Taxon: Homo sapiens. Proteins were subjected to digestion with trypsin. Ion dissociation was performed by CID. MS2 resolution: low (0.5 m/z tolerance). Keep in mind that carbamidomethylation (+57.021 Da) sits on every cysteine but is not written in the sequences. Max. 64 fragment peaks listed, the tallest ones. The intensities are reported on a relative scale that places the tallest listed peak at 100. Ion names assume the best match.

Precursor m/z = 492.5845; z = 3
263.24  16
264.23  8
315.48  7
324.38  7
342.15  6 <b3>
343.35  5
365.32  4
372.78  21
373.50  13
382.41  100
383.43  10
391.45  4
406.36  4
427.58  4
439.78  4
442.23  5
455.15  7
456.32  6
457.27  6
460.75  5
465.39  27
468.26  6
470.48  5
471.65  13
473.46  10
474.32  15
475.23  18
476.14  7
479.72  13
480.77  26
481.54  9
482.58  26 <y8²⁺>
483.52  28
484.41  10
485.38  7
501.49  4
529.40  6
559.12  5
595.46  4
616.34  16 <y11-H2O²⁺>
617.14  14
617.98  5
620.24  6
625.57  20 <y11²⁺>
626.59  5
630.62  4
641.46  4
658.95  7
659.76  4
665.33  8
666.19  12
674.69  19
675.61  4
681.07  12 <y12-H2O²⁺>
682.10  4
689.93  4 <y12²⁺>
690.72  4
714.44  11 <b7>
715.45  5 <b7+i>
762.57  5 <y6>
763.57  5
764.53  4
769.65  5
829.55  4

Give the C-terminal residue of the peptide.
Lysine (K)

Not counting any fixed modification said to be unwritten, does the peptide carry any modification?
No, none to report.

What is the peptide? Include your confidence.
PEDGLSDDKKPFK
Certainty: 0.99